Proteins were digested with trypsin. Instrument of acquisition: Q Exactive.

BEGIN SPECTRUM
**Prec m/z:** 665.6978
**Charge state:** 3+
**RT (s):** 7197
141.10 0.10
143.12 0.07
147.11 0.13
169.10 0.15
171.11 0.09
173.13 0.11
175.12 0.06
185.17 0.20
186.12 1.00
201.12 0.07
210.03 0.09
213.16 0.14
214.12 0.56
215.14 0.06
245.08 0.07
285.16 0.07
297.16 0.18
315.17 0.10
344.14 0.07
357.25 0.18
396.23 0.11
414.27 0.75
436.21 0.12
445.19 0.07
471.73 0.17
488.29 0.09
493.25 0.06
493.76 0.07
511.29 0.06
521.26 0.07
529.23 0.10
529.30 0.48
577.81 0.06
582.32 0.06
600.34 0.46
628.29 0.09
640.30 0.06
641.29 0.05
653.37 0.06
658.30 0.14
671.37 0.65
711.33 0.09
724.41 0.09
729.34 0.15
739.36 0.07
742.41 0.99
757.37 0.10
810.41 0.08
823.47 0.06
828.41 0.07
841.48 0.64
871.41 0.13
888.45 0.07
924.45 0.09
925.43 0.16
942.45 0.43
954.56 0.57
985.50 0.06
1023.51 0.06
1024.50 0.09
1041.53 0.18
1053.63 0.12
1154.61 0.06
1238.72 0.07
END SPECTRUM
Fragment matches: 147.11 y1 +K, 357.25 y3 +PL, 414.27 y4 +G, 529.30 y5 +N(deam), 600.34 y6 +A, 671.37 y7 +A, 742.41 y8 +A, 841.48 y9 +V, 954.56 y10 +L, 1053.63 y11 +V, 1238.72 y13 +NA, 214.12 b2 +NV, 315.17 b3 +T, 658.30 b6 +VDE, 757.37 b7 +V, 871.41 b8 +N, 942.45 b9 +A, 1041.53 b10 +V, 1154.61 b11 +L, 297.16 b3-H2O, 396.23 b4-H2O, 640.30 b6-H2O, 739.36 b7-H2O, 925.43 b9-NH3, 1023.51 b10-H2O, 1024.50 b10-NH3, 186.12 a2, 143.12 int AV-CO, 171.11 int AV, 173.13 int VT-CO, 185.17 int VL-CO, 201.12 int VT, 213.16 int VL, 245.08 int DE, 285.16 int VNA, 344.14 int VDE, 445.19 int TVDE
Candidates, best first:
1) NVTVDEVNAVLVAAAN(deam)GPLK - 99%
Modified residues: deamidation on N16
Elemental formula: C87H147N23O30
Error: +1.6 ppm
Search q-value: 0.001
Order not shown by the fragments: N1-V2, V4-E6, P18-L19